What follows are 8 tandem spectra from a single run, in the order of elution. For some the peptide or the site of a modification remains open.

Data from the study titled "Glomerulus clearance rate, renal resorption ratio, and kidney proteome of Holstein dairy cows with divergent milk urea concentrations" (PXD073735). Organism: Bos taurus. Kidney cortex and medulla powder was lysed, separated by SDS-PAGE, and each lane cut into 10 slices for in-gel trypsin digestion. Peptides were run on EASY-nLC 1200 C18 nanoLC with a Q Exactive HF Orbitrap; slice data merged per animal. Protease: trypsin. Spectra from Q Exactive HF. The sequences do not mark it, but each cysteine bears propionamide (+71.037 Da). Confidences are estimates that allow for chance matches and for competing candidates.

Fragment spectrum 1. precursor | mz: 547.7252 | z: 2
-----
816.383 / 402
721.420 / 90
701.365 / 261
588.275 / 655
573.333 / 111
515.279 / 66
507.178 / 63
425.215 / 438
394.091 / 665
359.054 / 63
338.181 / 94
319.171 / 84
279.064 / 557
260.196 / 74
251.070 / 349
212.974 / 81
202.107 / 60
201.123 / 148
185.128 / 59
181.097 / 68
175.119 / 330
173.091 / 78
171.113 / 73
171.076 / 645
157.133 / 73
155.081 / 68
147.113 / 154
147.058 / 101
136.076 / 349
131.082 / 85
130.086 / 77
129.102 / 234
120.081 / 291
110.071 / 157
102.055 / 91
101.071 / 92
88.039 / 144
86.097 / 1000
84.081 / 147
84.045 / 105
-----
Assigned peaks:
175.119	y1
338.181	y2
425.215	y3
588.275	y4
701.365	y5
816.383	y6
279.064	b2
394.091	b3
507.178	b4
88.039	a1
251.070	a2
86.097	imm. L/I
136.076	imm. Y
Candidate peptides: {"DM(diox)DLYSYR": 0.85, "something else": 0.15}
Modifications: dioxidation on M2
Monoisotopic mass: 1093.4386 Da
Protein: Methylmalonate-semialdehyde/malonate-semialdehyde dehydrogenase [acylating], mitochondrial (ALDH6A1, Q07536)
Precursor neutral mass: 1093.436 Da
Order not shown by the fragments: D1-M2

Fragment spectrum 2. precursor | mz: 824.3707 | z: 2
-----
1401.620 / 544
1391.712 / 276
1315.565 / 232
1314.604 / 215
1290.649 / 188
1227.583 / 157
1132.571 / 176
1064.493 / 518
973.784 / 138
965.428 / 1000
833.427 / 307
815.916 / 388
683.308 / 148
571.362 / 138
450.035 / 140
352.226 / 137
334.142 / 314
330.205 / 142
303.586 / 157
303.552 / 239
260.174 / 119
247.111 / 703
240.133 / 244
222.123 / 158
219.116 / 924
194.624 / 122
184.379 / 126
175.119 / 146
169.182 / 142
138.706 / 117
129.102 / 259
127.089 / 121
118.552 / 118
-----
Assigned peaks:
175.119	y1
965.428	y8
1064.493	y9
1227.583	y10
1314.604	y11
1401.620	y12
247.111	b2
334.142	b3
683.308	b6
219.116	a2
Candidate peptides: {"M(ox)VSSYVGE(me)NAEFER": 0.15, "M(ox)VSSYVGENAEFE(me)R": 0.10, "M(ox)VSSYVGENAE(me)FER": 0.10, "something else": 0.65}
Precursor neutral mass: 1646.727 Da

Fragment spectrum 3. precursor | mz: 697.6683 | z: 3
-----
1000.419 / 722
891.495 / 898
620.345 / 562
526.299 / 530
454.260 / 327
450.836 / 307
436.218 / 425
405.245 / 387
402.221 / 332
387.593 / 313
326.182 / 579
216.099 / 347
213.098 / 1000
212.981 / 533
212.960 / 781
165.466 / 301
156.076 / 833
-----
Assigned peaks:
156.076	y1
213.098	y2
326.182	y3
526.299	y5
1000.419	y9
405.245	b3
620.345	b5
891.495	b8
402.221	b7-NH3 2+
216.099	int SQ
Candidate peptides: {"KYISQISAAEDDDESLLGH": 0.90}
Modifications: none
Monoisotopic mass: 2089.9804 Da
Precursor neutral mass: 2089.983 Da
Order not shown by the fragments: K1-I3, S4-Q5, I6-A8, A9-E10, D11-E14, S15-L16

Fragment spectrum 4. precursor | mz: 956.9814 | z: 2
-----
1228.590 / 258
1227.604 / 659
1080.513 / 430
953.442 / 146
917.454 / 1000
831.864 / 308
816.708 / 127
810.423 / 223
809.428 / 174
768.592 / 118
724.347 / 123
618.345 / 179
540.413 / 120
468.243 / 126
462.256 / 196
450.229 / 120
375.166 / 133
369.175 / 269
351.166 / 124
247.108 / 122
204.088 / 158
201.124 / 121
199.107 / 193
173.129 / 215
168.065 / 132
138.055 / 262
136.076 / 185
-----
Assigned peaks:
462.256	y4
618.345	y6
917.454	y9
1080.513	y10
1227.604	y11
201.124	b2
450.229	y9-H2O 2+
468.243	b5-H2O
173.129	a2
199.107	int PT
136.076	imm. Y
Candidate peptides: {"SIPTSTVFYPSDGVATE(me)K": 0.40, "something else": 0.60}
Precursor neutral mass: 1911.948 Da

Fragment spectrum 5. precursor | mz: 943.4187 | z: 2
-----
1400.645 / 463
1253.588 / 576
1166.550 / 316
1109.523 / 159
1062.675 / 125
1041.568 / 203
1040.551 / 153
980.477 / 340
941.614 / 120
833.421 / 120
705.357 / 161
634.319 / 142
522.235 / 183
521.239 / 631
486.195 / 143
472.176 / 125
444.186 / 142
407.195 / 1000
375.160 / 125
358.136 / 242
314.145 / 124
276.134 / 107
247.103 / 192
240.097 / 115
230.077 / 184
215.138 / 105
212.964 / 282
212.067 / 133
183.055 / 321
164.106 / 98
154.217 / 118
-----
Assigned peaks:
407.195	y3
521.239	y4
634.319	y5
705.357	y6
833.421	y7
980.477	y8
1109.523	y9
1166.550	y10
1253.588	y11
1400.645	y12
230.077	b3
358.136	b4
486.195	b5
212.067	b3-H2O
276.134	int QF
314.145	int GQQ
Candidate peptides: {"DGGQQFSGEFQALNPM(diox)K": 0.90}
Modifications: dioxidation on M16
Monoisotopic mass: 1884.8312 Da
Protein: Maleylacetoacetate isomerase (GSTZ1, A0AAA9TXU3)
Precursor neutral mass: 1884.823 Da
Order not shown by the fragments: D1-G3, P15-K17

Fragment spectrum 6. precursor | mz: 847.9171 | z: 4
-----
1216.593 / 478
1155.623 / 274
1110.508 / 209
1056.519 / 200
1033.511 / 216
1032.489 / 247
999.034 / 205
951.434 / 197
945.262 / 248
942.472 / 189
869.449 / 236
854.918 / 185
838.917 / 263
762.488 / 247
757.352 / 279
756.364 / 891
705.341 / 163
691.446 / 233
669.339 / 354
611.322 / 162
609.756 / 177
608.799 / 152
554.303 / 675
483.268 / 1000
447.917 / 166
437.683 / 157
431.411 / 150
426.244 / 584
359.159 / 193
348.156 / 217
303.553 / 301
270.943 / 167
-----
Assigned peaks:
426.244	y4
483.268	y5
554.303	y6
669.339	y7
756.364	y8
869.449	y9
1216.593	y12
608.799	y12 2+
691.446	b6
762.488	b7
611.322	b12 2+
1110.508	y21-NH3 2+
348.156	int PSY
Candidate peptides: {"ILHTLLASGEDALDFTQESEPSYISDAGPPGR picked at isotope +2": 0.90}
Modifications: none
Monoisotopic mass: 3385.6314 Da
Protein: Nuclear pore complex protein Nup93 (NUP93, A5PJZ5)
Precursor neutral mass: 3387.639 Da (M+2 peak)
Order not shown by the fragments: I1-L6, S8-A12, L13-E20, P21-Y23, P29-R32

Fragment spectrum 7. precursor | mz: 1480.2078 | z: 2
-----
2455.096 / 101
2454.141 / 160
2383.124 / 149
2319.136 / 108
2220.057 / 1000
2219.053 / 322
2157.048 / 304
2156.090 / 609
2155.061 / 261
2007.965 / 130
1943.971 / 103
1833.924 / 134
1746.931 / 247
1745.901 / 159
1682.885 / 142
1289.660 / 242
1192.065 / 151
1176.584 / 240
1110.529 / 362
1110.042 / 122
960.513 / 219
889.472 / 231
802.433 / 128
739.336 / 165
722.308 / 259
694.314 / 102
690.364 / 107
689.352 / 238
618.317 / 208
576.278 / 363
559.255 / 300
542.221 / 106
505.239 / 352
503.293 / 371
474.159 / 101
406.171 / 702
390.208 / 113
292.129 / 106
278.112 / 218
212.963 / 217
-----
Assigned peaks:
390.208	y3
503.293	y4
618.317	y5
689.352	y6
802.433	y7
889.472	y8
960.513	y9
1176.584	y11
1289.660	y12
1745.901	y16
2219.053	y20
1110.042	y20 2+
278.112	b2
406.171	b3
505.239	b4
576.278	b5
739.336	b6
2455.096	b22
2155.061	y20-CH4SO
559.255	b5-NH3
722.308	b6-NH3
292.129	int YQ
2220.057	y20 13C
Candidate peptides: {"NYQVAYPDCSPVM(ox)ILSEASLADLNTR picked at isotope +2": 0.98}
Modifications: oxidation on M13
Monoisotopic mass: 2956.3947 Da
Protein: Mitochondrial amidoxime reducing component 2 (MTARC2, Q1LZH1)
Precursor neutral mass: 2958.401 Da (M+2 peak)
Order not shown by the fragments: N1-Y2, P7-S10, P11-I14, S16-E17, N24-R26

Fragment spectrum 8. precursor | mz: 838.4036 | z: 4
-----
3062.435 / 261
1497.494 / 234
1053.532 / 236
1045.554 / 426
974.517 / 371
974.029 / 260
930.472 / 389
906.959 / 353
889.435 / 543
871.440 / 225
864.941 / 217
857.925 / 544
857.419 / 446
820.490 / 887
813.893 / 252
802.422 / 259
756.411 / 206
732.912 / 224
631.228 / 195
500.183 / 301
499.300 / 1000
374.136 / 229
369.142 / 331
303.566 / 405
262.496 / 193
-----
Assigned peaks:
499.300	y4
813.893	y14 2+
857.419	y15 2+
906.959	y16 2+
889.435	b8
871.440	b8-H2O
857.925	y15 2+ 13C
Candidate peptides: {"APLDTVEYPEEQYVSDVLNYVDHGDPQVR picked at isotope +3": 0.60, "something else": 0.40}
Precursor neutral mass: 3349.585 Da (M+3 peak)